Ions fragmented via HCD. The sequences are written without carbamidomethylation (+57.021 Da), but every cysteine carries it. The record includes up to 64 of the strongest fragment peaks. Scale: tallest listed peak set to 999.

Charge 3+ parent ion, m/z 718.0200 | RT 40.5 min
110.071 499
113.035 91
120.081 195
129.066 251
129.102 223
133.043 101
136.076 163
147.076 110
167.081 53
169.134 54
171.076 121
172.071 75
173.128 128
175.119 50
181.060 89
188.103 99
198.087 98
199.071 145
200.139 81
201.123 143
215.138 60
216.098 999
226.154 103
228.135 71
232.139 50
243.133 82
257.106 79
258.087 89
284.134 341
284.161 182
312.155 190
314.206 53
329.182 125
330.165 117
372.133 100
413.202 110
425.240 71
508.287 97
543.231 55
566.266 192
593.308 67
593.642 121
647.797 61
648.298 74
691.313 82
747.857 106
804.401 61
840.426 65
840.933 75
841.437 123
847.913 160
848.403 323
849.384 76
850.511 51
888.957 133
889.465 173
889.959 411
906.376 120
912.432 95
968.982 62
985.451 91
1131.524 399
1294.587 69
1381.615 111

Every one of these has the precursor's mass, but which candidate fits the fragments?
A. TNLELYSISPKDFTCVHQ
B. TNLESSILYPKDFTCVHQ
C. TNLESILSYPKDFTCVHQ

The peptide is TNLESILSYPKDFTCVHQ (C). Matched b and y ions stand at 11 for A, 14 for B and 17 for C.

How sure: 0.99
Fragment assignments: H immonium at 110.071, F immonium at 120.081, y1-H2O at 129.066, C(cam) immonium at 133.043, Y immonium at 136.076, y1 at 147.076, internal SI-CO at 173.128, a2 at 188.103, b2-H2O at 198.087, b2-NH3 at 199.071, internal NL-CO at 200.139, internal SI at 201.123, internal LE-CO at 215.138, b2 at 216.098, internal PK at 226.154, internal NL at 228.135, internal LE at 243.133, y2 at 284.134, b3-NH3 at 312.155, internal SIL at 314.206, b3 at 329.182, internal LES at 330.165, y4 at 543.231, y9 2+ at 566.266, y10 2+ at 647.797, y10 2+ M+1 at 648.298, y11 2+ at 691.313, y12 2+ at 747.857, y13 2+ at 804.401, b8-NH3 at 841.437, y14 2+ at 847.913, y7 at 906.376, y15 2+ at 912.432, y16 2+ at 968.982, y9 at 1131.524, y10 at 1294.587, y11 at 1381.615